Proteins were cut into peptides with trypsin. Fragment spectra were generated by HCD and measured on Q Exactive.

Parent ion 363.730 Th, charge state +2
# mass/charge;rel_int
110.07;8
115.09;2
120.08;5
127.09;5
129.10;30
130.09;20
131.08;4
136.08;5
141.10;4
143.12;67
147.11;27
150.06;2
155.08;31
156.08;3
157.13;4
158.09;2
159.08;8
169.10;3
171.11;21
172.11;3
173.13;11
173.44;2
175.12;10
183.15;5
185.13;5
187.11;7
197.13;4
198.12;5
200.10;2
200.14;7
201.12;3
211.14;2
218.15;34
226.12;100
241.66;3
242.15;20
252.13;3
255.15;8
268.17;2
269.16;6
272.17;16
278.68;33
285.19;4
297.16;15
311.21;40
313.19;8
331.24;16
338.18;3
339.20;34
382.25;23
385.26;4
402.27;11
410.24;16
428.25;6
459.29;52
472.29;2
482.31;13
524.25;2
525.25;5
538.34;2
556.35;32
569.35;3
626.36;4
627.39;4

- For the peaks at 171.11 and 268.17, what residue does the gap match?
  Taking the difference yields 97.06, in agreement with proline (P), residue mass 97.05.

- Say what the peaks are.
  147.11 y1, 218.15 y2, 331.24 y3, 402.27 y4, 459.29 y5, 556.35 y6, 278.68 y6^2+, 627.39 y7, 171.11 b2, 268.17 b3, 129.10 y1-18, 130.09 y1-17, 200.14 y2-18, 201.12 y2-17, 143.12 a2, 226.12 internal-APG, 242.15 internal-GAL, 297.16 internal-APGA, 313.19 internal-GALA, 339.20 internal-PGAL, 410.24 internal-PGALA

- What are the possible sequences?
  VAPGALAK
Reliability: firm

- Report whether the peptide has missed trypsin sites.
  It has none.

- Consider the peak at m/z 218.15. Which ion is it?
  m/z 218.15 represents y2, namely the last 2 residues (AK), charge 1+.

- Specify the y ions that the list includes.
  y1, y2, y3, y4, y5, y6 and y7.